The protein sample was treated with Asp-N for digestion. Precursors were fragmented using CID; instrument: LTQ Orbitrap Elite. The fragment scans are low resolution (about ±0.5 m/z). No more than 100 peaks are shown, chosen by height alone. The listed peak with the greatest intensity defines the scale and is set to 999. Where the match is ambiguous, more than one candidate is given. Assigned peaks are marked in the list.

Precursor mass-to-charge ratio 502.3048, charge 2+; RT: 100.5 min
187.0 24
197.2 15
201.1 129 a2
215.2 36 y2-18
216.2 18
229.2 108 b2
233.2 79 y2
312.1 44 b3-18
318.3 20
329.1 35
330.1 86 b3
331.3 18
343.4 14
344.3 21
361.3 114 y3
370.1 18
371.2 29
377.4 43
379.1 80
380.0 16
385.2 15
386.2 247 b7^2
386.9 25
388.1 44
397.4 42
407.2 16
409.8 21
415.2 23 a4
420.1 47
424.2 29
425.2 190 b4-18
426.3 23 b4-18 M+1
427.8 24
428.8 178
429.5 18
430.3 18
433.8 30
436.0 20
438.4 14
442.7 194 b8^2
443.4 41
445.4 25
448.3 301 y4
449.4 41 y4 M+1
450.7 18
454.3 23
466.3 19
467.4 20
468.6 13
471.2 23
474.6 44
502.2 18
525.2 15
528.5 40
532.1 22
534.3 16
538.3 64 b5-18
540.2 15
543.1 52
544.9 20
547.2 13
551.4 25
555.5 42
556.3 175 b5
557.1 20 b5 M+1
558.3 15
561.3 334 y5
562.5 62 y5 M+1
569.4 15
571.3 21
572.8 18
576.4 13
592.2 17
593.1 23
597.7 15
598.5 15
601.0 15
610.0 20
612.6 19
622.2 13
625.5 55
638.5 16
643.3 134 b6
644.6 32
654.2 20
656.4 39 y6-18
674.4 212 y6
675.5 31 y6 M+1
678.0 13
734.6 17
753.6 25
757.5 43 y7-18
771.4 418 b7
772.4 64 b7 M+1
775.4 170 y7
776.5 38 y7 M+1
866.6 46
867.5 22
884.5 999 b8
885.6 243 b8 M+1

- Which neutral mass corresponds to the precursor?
  (m/z − 1.00728) × 2 = 1002.595 Da.

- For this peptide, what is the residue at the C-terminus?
  T = threonine.

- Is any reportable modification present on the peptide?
  Negative.

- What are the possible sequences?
  DLTLLSKIT
Estimated confidence: 0.99

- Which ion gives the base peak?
  Ion: b8. m/z: 884.5. Corresponds to the first 8 residues (DLTLLSKI), charge 1+.